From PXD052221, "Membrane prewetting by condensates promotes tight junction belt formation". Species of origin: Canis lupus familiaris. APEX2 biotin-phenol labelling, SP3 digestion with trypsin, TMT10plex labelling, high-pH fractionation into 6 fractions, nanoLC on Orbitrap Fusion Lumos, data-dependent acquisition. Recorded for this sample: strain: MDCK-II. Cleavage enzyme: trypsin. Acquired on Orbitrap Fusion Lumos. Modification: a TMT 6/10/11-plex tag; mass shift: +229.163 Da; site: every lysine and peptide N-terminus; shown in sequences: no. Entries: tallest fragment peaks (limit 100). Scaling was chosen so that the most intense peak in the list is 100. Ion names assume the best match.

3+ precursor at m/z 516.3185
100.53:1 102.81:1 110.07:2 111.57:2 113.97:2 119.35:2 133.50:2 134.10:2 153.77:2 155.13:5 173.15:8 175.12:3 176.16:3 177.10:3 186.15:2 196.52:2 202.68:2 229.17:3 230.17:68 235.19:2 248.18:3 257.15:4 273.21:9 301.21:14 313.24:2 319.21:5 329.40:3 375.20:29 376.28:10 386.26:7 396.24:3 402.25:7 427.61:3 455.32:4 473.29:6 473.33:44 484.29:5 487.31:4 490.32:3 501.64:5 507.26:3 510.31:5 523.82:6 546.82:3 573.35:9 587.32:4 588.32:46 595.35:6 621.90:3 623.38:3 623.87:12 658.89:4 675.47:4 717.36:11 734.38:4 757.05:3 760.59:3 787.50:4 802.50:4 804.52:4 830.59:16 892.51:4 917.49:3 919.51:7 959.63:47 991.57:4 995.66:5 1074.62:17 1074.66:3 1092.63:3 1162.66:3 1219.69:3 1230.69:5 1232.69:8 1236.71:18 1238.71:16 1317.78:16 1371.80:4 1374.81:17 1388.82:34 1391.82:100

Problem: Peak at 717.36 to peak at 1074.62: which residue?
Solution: Peak-to-peak difference 357.26; matches lysine (K) with a TMT 6/10/11-plex tag, residue mass 357.26.

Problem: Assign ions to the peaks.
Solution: 376.28 [y1 +K], 473.33 [y2 +P], 830.59 [y3 +K], 959.63 [y4 +E], 1074.66 [y5 +D], 573.35 [y6(2+) +A], 623.87 [y7(2+) +T], 301.21 [b1 +A], 402.25 [b2 +T], 473.29 [b3 +A], 588.32 [b4 +D], 717.36 [b5 +E], 1074.62 [b6 +K], 455.32 [y2-H2O], 273.21 [a1], 510.31 [p-H2O(3+)], 230.17 [tag ion]

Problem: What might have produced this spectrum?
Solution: ATADEKPK
How sure: 0.99

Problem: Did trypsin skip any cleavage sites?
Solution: Missed sites: 0.

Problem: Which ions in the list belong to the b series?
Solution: b1, b2, b3, b4, b5 and b6.

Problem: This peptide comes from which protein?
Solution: Glucose-6-phosphate 1-dehydrogenase (G6PD, A0A8I3Q7C5), residues 130 to 137; number of other genes with the same peptide: 5.

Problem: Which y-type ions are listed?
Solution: y1, y2, y3, y4, y5, y6 and y7.